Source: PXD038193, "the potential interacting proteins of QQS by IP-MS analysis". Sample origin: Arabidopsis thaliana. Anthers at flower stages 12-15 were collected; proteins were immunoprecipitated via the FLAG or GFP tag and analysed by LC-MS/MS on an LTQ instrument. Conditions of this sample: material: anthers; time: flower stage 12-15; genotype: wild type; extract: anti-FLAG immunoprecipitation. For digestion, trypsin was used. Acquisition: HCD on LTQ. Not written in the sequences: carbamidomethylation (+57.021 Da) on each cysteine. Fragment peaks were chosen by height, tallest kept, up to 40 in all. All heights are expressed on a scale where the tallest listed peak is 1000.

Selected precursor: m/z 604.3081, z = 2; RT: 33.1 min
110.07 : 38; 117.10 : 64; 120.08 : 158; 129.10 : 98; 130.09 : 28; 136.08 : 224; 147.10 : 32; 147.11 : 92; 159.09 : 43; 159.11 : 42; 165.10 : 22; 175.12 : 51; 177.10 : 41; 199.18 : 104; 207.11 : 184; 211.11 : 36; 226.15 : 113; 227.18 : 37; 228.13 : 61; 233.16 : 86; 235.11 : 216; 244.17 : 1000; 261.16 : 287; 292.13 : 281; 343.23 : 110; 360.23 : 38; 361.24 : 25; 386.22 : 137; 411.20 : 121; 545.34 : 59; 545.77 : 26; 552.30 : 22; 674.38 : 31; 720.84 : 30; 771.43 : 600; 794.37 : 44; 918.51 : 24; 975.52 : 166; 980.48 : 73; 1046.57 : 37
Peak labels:
147.11  y1
552.30  y4
980.48  y8
228.13  b2
129.10  y1-H2O
130.09  y1-NH3
545.77  y9-H2O++
211.11  b2-NH3
136.08  immonium Y
159.09  immonium W
Sequence: VQGWNAYLEK (90%)
Elemental formula: C56H82N14O16; Precursor mass error: -1.4 ppm; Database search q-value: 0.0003; Stretches of unproven order: V1-Q2, G3-A6, Y7-E9